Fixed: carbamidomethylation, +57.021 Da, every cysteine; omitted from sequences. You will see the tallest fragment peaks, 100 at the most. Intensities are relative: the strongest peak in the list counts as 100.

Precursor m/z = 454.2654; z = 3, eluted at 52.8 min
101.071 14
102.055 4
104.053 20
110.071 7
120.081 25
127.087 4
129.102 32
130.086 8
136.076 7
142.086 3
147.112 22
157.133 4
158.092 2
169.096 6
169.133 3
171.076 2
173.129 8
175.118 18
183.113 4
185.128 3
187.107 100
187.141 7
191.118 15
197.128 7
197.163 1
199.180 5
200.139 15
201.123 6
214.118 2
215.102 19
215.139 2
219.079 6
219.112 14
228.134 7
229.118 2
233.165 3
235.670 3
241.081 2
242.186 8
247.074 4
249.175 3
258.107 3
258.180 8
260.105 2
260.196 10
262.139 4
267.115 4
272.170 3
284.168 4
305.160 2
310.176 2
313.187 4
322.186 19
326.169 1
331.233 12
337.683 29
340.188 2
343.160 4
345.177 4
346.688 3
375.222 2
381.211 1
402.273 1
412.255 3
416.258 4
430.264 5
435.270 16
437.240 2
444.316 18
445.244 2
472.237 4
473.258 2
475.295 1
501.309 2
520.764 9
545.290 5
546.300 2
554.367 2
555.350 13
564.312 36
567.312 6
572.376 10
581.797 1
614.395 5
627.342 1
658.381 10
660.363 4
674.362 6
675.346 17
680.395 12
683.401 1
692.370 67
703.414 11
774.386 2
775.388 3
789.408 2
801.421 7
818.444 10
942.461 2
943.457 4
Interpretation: LKSTIDMQLALK [0.99]
Modifications: none | Monoisotopic mass: 1359.7796 Da | Share of listed intensity explained: 25% | Bonds covered: 9 of 11 | Order taken from the database: L1-K2, S3-T4
Fragment matches:
101.07  Imm-Q
104.05  Imm-M
129.10  y1-H2O
130.09  y1-NH3
147.11  y1
242.19  b2
260.20  y2
331.23  y3
402.27  a4
412.26  b4-H2O
430.26  b4
444.32  y4
555.35  y5-NH3
572.38  y5
658.38  b6
703.41  y6
789.41  b7
801.42  y7-NH3
818.44  y7

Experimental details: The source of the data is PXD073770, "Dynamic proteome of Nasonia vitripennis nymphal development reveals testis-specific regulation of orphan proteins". In terms of species, the sample is from Nasonia vitripennis. The peptides result from digestion with trypsin. Measured on Q Exactive HF.